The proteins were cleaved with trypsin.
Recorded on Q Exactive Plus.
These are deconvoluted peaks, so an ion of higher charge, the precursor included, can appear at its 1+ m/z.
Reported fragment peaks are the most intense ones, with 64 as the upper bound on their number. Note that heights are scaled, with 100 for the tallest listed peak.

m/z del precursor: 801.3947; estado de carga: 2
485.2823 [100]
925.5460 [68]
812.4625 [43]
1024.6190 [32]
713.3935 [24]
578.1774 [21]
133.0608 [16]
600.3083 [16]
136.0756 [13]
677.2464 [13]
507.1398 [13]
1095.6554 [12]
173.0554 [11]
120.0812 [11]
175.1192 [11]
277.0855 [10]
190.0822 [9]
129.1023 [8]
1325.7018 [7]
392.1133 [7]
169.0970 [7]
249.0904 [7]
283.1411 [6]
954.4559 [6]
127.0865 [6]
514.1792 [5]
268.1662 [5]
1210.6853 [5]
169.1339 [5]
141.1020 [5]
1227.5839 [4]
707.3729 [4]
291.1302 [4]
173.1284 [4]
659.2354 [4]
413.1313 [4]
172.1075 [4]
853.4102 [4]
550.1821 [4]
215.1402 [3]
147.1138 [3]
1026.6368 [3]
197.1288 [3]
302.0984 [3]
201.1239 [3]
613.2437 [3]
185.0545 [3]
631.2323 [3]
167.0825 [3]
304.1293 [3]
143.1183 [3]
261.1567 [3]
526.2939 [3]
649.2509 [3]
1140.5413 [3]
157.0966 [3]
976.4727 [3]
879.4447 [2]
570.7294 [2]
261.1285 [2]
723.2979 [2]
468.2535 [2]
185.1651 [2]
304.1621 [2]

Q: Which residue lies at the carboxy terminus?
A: The residue is arginine (R).

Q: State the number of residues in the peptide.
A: Residue count: 14.

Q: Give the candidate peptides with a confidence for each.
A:
- M[Oxidation]EDDAVIVLDPVNR [99%]

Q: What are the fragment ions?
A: [(169.1339, "int PV-CO"), (175.1192, "y1+"), (197.1288, "int PV"), (249.0904, "a2+"), (277.0855, "b2+"), (302.0984, "int DDA"), (392.1133, "b3+"), (468.2535, "y4-NH3+"), (485.2823, "y4+"), (507.1398, "b4+"), (514.1792, "b5-CH4SO+"), (550.1821, "a5+"), (578.1774, "b5+"), (600.3083, "y5+"), (613.2437, "b6-CH4SO+"), (649.2509, "a6+"), (659.2354, "b6-H2O+"), (677.2464, "b6+"), (713.3935, "y6+"), (812.4625, "y7+"), (925.5460, "y8+"), (1024.6190, "y9+"), (1095.6554, "y10+"), (1210.6853, "y11+"), (1325.7018, "y12+")]

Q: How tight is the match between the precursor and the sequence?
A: The deviation from the calculated m/z of 801.3956 is -1.1 ppm.

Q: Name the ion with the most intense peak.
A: m/z 485.2823 is due to y4+, that is, the last 4 residues (PVNR), charge 1+.

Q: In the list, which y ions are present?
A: y1, y4, y5, y6, y7, y8, y9, y10, y11 and y12.

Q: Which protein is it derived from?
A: Aspartate-semialdehyde dehydrogenase (asd, Q51344), residues 103 to 116.